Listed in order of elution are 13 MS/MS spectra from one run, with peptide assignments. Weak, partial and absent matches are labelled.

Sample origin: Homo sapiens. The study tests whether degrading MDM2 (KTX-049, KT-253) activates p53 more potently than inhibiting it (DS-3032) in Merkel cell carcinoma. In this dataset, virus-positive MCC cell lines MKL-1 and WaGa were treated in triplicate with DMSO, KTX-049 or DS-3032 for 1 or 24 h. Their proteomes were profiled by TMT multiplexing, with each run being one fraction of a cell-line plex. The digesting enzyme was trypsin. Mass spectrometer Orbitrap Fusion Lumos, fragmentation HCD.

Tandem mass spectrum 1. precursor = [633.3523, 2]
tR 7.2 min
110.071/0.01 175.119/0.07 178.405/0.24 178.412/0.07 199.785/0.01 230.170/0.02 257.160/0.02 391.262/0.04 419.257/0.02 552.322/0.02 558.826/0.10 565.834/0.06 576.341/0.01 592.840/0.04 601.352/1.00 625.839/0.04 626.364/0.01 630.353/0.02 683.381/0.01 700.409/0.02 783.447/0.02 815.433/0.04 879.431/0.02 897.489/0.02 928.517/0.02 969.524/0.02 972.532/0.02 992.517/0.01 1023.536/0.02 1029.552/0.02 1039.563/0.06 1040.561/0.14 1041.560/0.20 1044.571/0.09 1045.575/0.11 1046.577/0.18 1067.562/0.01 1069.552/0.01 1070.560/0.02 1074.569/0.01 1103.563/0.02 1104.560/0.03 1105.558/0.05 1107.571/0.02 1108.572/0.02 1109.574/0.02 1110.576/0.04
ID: [TMTpro]-NM[Oxidation]QGQIVR, strong, 85%; alternatively another sequence or form, very weak, 15%
PTMs: a TMTpro tag on the N-terminus and oxidation on M2
Assignments: 175.119 -> y1 +R, 700.409 -> y6, 419.257 -> b1 +[TMTpro]-N, 879.431 -> b5, 992.517 -> b6 +I, 257.160 -> y2-NH3, 683.381 -> y6-NH3, 783.447 -> y7-CH4SO, 630.353 -> b3-CH4SO, 815.433 -> b5-CH4SO, 928.517 -> b6-CH4SO, 391.262 -> a1, 601.352 -> parent-CH4SO 2+

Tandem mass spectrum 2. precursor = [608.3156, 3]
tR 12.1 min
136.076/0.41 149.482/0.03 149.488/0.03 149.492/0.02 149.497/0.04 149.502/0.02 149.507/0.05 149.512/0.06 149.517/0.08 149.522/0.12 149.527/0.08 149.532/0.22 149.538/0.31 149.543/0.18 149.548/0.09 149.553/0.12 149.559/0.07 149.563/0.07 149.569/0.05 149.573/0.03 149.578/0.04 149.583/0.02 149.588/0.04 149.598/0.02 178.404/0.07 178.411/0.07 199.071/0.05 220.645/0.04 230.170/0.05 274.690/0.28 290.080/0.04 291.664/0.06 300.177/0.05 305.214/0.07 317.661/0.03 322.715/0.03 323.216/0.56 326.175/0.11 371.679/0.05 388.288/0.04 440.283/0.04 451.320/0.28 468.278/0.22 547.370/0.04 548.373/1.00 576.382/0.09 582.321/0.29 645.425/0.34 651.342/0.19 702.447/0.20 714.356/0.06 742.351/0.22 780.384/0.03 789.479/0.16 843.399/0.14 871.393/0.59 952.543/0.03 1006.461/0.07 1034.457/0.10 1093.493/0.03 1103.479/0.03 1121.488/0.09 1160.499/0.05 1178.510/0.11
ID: [TMTpro]-YNC[Carbamidomethyl]EYSGPPK[TMTpro], very strong, 99%
PTMs: a TMTpro tag on the N-terminus, carbamidomethylation on C3 and a TMTpro tag on K10
Assignments: 451.320 -> y1 +K[TMTpro], 548.373 -> y2 +P, 274.690 -> y2 2+, 645.425 -> y3 +P, 323.216 -> y3 2+, 702.447 -> y4 +G, 789.479 -> y5 +S, 952.543 -> y6 +Y, 468.278 -> b1 +[TMTpro]-Y, 582.321 -> b2 +N, 742.351 -> b3 +C[Carbamidomethyl], 871.393 -> b4 +E, 1034.457 -> b5 +Y, 1121.488 -> b6 +S, 1178.510 -> b7 +G, 1103.479 -> b6-H2O, 1160.499 -> b7-H2O, 440.283 -> a1, 714.356 -> a3, 843.399 -> a4, 1006.461 -> a5, 1093.493 -> a6, 290.080 -> internal C[Carbamidomethyl]E, 136.076 -> imm. Y, 305.214 -> intact tag

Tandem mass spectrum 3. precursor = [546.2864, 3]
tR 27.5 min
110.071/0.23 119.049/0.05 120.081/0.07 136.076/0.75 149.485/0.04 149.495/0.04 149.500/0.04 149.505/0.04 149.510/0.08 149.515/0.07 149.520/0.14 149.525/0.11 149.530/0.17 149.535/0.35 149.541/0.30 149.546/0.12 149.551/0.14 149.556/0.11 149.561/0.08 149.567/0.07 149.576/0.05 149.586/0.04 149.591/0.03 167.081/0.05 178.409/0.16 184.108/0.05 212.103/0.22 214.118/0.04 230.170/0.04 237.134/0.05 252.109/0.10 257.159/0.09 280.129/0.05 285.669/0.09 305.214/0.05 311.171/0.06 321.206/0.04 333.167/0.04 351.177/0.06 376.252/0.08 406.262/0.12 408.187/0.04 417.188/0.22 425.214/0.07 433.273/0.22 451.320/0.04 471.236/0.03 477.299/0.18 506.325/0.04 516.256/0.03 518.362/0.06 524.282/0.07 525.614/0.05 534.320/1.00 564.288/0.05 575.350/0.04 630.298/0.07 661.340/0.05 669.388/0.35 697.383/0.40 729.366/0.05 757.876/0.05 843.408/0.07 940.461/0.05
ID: [TMTpro]-TAGYPNVNVHNF, very strong, 99%
PTMs: a TMTpro tag on the N-terminus
Assignments: 280.129 -> y2 +NF, 417.188 -> y3 +H, 516.256 -> y4 +V, 630.298 -> y5 +N, 729.366 -> y6 +V, 843.408 -> y7 +N, 940.461 -> y8 +P, 406.262 -> b1 +[TMTpro]-T, 477.299 -> b2 +A, 534.320 -> b3 +G, 697.383 -> b4 +Y, 506.325 -> a3, 669.388 -> a4, 184.108 -> internal PN-CO, 212.103 -> internal PN, 214.118 -> internal NV, 237.134 -> internal VH, 252.109 -> internal HN, 311.171 -> internal PNV, 351.177 -> internal NVH, 425.214 -> internal PNVN, 524.282 -> internal PNVNV, 661.340 -> internal PNVNVH, 110.071 -> imm. H, 120.081 -> imm. F, 136.076 -> imm. Y, 305.214 -> intact tag

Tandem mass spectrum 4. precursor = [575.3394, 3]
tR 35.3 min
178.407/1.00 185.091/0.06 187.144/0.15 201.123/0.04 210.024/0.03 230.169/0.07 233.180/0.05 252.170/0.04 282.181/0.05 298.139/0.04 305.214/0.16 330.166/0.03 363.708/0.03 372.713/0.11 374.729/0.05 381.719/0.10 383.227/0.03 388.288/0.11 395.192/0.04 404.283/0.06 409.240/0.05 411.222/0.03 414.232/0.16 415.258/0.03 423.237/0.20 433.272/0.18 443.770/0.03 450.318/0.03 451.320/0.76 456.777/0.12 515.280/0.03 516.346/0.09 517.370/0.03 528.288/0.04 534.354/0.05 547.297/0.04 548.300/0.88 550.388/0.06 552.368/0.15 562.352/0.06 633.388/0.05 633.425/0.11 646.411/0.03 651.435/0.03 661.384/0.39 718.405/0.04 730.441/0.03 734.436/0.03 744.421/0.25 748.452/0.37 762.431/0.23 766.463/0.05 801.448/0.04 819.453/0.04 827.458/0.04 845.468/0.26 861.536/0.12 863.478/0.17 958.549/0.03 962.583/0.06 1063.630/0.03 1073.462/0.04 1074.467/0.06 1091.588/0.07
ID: none found

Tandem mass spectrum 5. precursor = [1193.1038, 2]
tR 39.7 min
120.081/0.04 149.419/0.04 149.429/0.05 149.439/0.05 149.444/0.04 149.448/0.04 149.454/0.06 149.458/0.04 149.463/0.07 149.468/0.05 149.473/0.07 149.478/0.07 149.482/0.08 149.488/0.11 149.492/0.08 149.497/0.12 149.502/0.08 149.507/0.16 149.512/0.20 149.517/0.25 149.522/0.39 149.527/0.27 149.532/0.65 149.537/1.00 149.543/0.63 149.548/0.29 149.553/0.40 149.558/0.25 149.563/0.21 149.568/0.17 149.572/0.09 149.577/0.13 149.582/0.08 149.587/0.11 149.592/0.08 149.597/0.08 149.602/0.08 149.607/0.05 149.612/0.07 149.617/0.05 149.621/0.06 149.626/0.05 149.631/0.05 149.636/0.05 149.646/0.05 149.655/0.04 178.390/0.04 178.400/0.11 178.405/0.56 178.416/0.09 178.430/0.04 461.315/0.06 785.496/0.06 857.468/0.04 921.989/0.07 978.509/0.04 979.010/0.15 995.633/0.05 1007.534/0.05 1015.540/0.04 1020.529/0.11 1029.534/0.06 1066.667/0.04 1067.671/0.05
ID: [TMTpro]-RPLNPLASGQGTSEENTFY, weak, 40%; alternatively another sequence or form, weak, 60%
Assignments: 461.315 -> b1 +[TMTpro]-R, 785.496 -> b4 +PLN, 995.633 -> b6 +PL, 1066.667 -> b7 +A, 978.509 -> b16 2+, 120.081 -> imm. F, 1067.671 -> b7 isotope

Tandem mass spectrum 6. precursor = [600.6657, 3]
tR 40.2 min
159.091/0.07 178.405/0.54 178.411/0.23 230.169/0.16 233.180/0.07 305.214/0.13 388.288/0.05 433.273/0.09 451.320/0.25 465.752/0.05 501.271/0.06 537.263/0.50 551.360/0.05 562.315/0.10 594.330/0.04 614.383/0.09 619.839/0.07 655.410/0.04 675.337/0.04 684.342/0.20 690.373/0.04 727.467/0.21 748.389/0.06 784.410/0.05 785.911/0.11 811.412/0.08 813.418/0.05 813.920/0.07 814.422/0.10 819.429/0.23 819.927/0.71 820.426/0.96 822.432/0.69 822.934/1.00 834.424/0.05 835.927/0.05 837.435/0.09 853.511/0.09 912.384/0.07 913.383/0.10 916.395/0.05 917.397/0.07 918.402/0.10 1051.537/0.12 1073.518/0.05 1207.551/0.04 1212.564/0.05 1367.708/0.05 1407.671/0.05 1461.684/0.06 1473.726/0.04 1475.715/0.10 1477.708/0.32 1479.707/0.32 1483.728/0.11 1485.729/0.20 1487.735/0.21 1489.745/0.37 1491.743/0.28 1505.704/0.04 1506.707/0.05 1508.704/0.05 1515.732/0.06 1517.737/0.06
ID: [TMTpro]-QEQFVDLYK[TMTpro] + a sodium ion in place of a proton (+21.982 Da) (site open), strong, 90%
Assignments: 451.320 -> y1 +K[TMTpro], 614.383 -> y2 +Y, 727.467 -> y3 +L, 619.839 -> y7 2+, 1367.708 -> y8 +E, 433.273 -> b1 +[TMTpro]-Q, 562.315 -> b2 +E, 690.373 -> b3 +Q, 837.435 -> b4 +F, 1073.518 -> b6 +VD[Cation:Na], 819.429 -> b4-H2O, 305.214 -> intact tag

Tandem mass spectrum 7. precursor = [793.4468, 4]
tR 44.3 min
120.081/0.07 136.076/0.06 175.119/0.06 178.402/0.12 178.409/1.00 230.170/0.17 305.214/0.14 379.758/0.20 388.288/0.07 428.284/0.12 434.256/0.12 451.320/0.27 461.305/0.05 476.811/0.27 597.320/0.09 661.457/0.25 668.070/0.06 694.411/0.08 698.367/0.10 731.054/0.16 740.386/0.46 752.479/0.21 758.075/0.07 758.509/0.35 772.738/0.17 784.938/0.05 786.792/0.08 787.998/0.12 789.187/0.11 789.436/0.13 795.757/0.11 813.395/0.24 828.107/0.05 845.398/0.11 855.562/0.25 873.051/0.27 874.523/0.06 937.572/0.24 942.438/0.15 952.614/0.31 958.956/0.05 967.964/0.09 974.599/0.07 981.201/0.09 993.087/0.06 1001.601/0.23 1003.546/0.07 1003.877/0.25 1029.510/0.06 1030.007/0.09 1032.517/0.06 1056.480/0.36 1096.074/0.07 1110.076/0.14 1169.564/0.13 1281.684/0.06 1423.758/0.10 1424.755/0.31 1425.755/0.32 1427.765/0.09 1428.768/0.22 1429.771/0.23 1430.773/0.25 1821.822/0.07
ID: no peptide assigned

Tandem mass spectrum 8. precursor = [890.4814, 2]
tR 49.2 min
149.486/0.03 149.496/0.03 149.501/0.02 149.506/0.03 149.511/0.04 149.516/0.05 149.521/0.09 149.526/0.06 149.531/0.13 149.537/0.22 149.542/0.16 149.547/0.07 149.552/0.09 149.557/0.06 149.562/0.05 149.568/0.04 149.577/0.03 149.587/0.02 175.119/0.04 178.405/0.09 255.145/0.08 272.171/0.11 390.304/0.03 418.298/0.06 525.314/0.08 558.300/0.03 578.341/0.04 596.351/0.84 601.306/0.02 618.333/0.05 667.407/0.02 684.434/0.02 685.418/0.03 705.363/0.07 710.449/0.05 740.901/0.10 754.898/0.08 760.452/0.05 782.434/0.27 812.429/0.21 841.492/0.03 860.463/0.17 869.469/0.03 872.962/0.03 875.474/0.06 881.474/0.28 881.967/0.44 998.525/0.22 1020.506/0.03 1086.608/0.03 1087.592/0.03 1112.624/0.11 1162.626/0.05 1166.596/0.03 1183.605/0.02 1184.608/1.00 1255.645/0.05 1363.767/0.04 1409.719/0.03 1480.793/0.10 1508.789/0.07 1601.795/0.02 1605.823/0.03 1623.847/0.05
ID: [TMTpro]-ILNDLSSDAPGVPR, carrying a sodium ion in place of a proton (+21.982 Da) at an undetermined site, strong, 90%
Assignments: 175.119 -> y1 +R, 272.171 -> y2 +P, 525.314 -> y5 +PGV, 596.351 -> y6 +A, 998.525 -> y10, 418.298 -> b1 +[TMTpro]-I, 782.434 -> b4 +LND[Cation:Na], 1184.608 -> b8, 1255.645 -> b9 +A, 1409.719 -> b11 +PG, 1508.789 -> b12 +V, 255.145 -> y2-NH3, 1166.596 -> b8-H2O, 390.304 -> a1, 1480.793 -> a12, 881.474 -> parent-H2O 2+, 881.967 -> parent-NH3 2+

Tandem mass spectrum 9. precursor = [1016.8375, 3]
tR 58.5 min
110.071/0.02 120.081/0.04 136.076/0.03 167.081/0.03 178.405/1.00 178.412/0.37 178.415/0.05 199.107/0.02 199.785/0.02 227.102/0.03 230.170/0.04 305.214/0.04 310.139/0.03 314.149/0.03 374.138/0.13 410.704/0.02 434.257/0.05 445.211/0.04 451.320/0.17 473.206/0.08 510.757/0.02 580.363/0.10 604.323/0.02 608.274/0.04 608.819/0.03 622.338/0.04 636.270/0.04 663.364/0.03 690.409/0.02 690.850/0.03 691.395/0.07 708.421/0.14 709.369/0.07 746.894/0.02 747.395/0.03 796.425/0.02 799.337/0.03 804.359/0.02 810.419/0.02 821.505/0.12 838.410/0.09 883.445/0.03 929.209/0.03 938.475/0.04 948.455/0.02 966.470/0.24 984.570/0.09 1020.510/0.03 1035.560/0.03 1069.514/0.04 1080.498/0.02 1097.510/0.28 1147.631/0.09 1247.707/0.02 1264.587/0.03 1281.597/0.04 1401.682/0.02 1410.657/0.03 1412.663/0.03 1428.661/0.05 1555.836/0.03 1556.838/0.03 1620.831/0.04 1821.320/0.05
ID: [TMTpro]-ESTSEQMPSFPEM[Oxidation]VYYIQEK[TMTpro] at M+1, strong, 95%
PTMs: a TMTpro tag on the N-terminus, oxidation on M13 and a TMTpro tag on K20
Assignments: 451.320 -> y1 +K[TMTpro], 580.363 -> y2 +E, 708.421 -> y3 +Q, 821.505 -> y4 +I, 984.570 -> y5 +Y, 1147.631 -> y6 +Y, 810.419 -> y10 2+, 434.257 -> b1 +[TMTpro]-E, 622.338 -> b3 +ST, 709.369 -> b4 +S, 838.410 -> b5 +E, 966.470 -> b6 +Q, 1097.510 -> b7 +M, 1281.597 -> b9 +PS, 1428.661 -> b10 +F, 690.409 -> y3-H2O, 691.395 -> y3-NH3, 1555.836 -> y10-CH4SO, 604.323 -> b3-H2O, 948.455 -> b6-H2O, 1410.657 -> b10-H2O, 938.475 -> a6, 1069.514 -> a7, 199.107 -> internal PE-CO, 227.102 -> internal PE, 374.138 -> internal PEM[Oxidation], 473.206 -> internal PEM[Oxidation]V, 636.270 -> internal PEM[Oxidation]VY, 799.337 -> internal PEM[Oxidation]VYY, 120.081 -> imm. F, 136.076 -> imm. Y, 305.214 -> intact tag, 1556.838 -> y10-CH4SO isotope

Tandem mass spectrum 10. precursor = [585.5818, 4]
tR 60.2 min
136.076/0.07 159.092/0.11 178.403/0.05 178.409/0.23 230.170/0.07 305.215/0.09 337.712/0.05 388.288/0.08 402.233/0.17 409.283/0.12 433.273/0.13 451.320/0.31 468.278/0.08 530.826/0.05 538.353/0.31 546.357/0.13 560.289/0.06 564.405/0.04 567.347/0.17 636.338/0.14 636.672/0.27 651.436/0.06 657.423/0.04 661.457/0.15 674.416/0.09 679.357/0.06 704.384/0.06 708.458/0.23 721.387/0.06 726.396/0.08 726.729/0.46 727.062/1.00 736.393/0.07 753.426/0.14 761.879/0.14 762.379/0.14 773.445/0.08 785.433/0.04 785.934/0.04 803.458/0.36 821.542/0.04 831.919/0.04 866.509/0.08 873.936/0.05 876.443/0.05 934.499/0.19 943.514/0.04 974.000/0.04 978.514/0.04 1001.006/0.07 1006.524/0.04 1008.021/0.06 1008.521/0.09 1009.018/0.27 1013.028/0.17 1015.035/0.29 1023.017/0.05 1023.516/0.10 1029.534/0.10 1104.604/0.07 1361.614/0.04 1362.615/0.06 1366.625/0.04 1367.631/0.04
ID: [TMTpro]-YVWLVYEQDRPLK[TMTpro] + a sodium ion in place of a proton (+21.982 Da) (site open), strong, 90%
Assignments: 451.320 -> y1 +K[TMTpro], 564.405 -> y2 +L, 661.457 -> y3 +P, 409.283 -> y4 2+ +R, 530.826 -> y6 2+ +QD, 468.278 -> b1 +[TMTpro]-Y, 567.347 -> b2 +V, 753.426 -> b3 +W, 866.509 -> b4 +L, 679.357 -> y8-NH3 2+, 785.433 -> y10-NH3 2+, 136.076 -> imm. Y, 159.092 -> imm. W, 305.215 -> intact tag, 785.934 -> y10-NH3 2+ isotope

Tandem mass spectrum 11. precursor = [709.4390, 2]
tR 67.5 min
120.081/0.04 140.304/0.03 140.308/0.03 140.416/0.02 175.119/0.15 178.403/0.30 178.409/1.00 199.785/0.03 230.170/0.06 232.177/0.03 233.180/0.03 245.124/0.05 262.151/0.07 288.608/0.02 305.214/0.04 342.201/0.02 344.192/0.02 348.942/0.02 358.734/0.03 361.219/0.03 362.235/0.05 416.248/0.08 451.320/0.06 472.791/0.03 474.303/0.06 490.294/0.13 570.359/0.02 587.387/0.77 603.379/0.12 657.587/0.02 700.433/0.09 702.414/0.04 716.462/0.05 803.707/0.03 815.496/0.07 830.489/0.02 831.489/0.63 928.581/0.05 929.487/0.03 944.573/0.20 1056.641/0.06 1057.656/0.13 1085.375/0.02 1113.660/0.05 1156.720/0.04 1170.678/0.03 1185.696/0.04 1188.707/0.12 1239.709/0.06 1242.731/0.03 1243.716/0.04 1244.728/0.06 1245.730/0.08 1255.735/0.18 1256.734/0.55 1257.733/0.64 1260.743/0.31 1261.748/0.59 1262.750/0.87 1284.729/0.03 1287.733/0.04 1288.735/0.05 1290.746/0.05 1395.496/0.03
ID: [TMTpro]-GQILDILVSR, very strong, 99%
PTMs: a TMTpro tag on the N-terminus
Assignments: 175.119 -> y1 +R, 262.151 -> y2 +S, 361.219 -> y3 +V, 474.303 -> y4 +L, 587.387 -> y5 +I, 702.414 -> y6 +D, 815.496 -> y7 +L, 928.581 -> y8 +I, 1056.641 -> y9 +Q, 362.235 -> b1 +[TMTpro]-G, 490.294 -> b2 +Q, 603.379 -> b3 +I, 716.462 -> b4 +L, 831.489 -> b5 +D, 944.573 -> b6 +I, 1057.656 -> b7 +L, 1156.720 -> b8 +V, 245.124 -> y2-NH3, 344.192 -> y3-NH3, 570.359 -> y5-NH3, 700.433 -> parent-H2O 2+, 342.201 -> internal ILD, 305.214 -> intact tag

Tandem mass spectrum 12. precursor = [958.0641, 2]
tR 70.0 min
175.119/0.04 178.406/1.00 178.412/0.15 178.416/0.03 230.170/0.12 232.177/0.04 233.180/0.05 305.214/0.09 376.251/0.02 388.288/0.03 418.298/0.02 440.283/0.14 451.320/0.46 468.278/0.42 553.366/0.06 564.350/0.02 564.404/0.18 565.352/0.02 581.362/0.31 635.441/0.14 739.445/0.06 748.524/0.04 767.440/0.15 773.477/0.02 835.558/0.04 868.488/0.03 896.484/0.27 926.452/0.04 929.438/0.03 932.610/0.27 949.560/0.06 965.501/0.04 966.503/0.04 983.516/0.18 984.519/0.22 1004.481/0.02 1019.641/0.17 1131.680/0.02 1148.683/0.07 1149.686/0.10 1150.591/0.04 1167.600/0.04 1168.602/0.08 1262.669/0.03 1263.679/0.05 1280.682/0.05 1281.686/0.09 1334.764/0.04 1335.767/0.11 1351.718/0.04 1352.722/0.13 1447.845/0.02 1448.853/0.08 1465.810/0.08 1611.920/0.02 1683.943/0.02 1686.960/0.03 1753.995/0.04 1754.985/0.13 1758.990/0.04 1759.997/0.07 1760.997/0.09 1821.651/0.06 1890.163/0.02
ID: [TMTpro]-YLWESPSLAIK[TMTpro], very strong, 99%
PTMs: a TMTpro tag on the N-terminus and a TMTpro tag on K11
Assignments: 451.320 -> y1 +K[TMTpro], 564.404 -> y2 +I, 635.441 -> y3 +A, 748.524 -> y4 +L, 835.558 -> y5 +S, 932.610 -> y6 +P, 1019.641 -> y7 +S, 1148.683 -> y8 +E, 1334.764 -> y9 +W, 1447.845 -> y10 +L, 468.278 -> b1 +[TMTpro]-Y, 581.362 -> b2 +L, 767.440 -> b3 +W, 896.484 -> b4 +E, 983.516 -> b5 +S, 1167.600 -> b7 +PS, 1280.682 -> b8 +L, 1351.718 -> b9 +A, 965.501 -> b5-H2O, 1262.669 -> b8-H2O, 440.283 -> a1, 553.366 -> a2, 739.445 -> a3, 868.488 -> a4, 305.214 -> intact tag, 966.503 -> b5-H2O isotope, 984.519 -> b5 isotope

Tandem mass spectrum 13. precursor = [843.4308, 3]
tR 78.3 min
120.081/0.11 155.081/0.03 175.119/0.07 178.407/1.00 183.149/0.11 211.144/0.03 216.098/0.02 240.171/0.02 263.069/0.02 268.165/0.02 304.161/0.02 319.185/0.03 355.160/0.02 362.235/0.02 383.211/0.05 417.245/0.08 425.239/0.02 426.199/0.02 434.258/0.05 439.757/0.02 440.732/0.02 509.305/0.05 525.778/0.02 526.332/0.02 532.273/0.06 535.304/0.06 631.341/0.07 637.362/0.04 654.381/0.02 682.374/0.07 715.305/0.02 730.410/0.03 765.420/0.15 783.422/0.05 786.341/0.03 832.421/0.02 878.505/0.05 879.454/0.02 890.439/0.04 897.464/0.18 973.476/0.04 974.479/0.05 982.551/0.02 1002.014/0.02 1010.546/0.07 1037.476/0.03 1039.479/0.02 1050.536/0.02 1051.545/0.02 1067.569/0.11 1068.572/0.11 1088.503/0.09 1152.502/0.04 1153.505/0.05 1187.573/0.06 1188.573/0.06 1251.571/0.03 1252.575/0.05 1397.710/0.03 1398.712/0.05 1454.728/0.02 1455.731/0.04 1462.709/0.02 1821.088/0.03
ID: [TMTpro]-ETFTNLGPIVDM[Oxidation]C[Carbamidomethyl]VVDLER, very strong, 99%
PTMs: a TMTpro tag on the N-terminus, oxidation on M12 and carbamidomethylation on C13
Assignments: 175.119 -> y1 +R, 304.161 -> y2 +E, 417.245 -> y3 +L, 532.273 -> y4 +D, 631.341 -> y5 +V, 730.410 -> y6 +V, 890.439 -> y7 +C[Carbamidomethyl], 1037.476 -> y8 +M[Oxidation], 1152.502 -> y9 +D, 1251.571 -> y10 +V, 434.258 -> b1 +[TMTpro]-E, 535.304 -> b2 +T, 682.374 -> b3 +F, 783.422 -> b4 +T, 897.464 -> b5 +N, 1010.546 -> b6 +L, 1067.569 -> b7 +G, 973.476 -> y8-CH4SO, 1088.503 -> y9-CH4SO, 1187.573 -> y10-CH4SO, 1397.710 -> y12-CH4SO, 1454.728 -> y13-CH4SO, 879.454 -> b5-H2O, 1050.536 -> b7-NH3, 654.381 -> a3, 982.551 -> a6, 268.165 -> internal LGP, 425.239 -> internal PIVD, 120.081 -> imm. F, 974.479 -> y8-CH4SO isotope, 1051.545 -> b7-NH3 isotope, 1068.572 -> b7 isotope, 1153.505 -> y9 isotope, 1188.573 -> y10-CH4SO isotope